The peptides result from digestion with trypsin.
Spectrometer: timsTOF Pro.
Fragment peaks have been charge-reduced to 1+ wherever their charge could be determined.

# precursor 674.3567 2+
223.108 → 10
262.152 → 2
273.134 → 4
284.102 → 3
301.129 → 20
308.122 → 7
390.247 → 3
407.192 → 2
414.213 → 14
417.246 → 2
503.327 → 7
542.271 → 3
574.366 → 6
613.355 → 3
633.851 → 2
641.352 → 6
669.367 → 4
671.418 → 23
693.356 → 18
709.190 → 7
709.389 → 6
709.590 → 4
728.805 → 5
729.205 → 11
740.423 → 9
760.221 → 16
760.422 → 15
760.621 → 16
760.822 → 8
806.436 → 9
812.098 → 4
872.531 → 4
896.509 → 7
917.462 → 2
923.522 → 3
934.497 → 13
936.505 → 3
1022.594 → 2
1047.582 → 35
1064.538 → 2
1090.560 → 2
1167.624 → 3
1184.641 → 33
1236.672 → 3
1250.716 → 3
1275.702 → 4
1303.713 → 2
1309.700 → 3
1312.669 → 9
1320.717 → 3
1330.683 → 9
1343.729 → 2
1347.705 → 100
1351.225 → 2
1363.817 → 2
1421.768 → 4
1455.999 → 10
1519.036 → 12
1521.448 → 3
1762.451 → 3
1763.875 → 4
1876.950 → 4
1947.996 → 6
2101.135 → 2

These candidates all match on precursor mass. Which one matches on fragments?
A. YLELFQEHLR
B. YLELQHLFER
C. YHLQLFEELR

Best fit: C
Matched b and y ion counts: 1 for A, 1 for B and 9 for C.

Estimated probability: 0.99
Peaks accounted for: 273.134 is a2, 301.129 is b2, 414.213 is b3, 417.246 is y3, 542.271 is b4, 693.356 is y5, 806.436 is y6, 934.497 is y7, 1047.582 is y8, 1167.624 is y9-17, 1184.641 is y9, 1347.705 is precursor